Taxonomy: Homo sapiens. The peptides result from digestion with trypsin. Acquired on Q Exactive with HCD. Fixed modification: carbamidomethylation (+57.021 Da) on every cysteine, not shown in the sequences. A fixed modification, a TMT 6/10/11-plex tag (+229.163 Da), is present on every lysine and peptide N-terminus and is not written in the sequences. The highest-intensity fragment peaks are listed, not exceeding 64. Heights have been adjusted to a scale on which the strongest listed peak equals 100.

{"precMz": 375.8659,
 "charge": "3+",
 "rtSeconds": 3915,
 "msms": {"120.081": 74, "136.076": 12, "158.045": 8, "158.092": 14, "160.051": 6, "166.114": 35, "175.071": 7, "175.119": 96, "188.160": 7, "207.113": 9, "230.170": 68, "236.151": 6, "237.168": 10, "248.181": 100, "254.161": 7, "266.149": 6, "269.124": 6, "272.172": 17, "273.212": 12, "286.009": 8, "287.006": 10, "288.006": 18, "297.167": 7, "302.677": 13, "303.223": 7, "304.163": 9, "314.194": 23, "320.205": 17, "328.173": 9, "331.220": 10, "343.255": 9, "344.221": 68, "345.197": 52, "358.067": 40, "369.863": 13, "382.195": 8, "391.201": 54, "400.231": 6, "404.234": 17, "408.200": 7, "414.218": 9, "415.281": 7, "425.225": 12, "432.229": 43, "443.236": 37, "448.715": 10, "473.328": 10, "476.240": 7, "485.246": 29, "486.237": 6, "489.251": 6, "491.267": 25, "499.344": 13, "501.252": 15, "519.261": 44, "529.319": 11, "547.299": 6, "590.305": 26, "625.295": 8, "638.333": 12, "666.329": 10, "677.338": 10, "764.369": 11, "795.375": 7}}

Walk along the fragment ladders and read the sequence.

The precursor has m/z 375.8659 and charge 3+, which gives a neutral mass of 1124.576 Da.

Take a proton (1.007) as the start and read the b series from the N-terminus:
b1 345.197: +344.190 = D with the terminal +229.16
b2 432.229: +87.032 = S
b3 519.261: +87.032 = S
b4 666.329: +147.068 = F
b5 795.375: +129.046 = E
What is left from the last b ion to MH+ less water: 312.20 = a gap consistent with R + R

Putting the steps together: DSSFE[312.20]. This is not a full sequence.

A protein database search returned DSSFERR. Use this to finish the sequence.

RR weighs 312.202, for the gap of 312.20.
The whole peptide comes to 1124.578 Da, against 1124.576 measured.

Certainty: very strong, 99%
Peak identities: y1 175.119, y2 331.220, y2++ 166.114, y6++ 391.201, b1 345.197, b2 432.229, b3 519.261, b4 666.329, b5 795.375, b6++ 476.240, y1-NH3 158.092, y2-NH3 314.194, y3-NH3 443.236, y4-NH3 590.305, y5-NH3 677.338, y6-NH3 764.369, y6-H2O++ 382.195, b2-H2O 414.218, b3-H2O 501.252, a2 404.234, a3 491.267, a4 638.333, prec-H2O+++ 369.863, int SS 175.071, F immonium 120.081, cleaved tag 230.170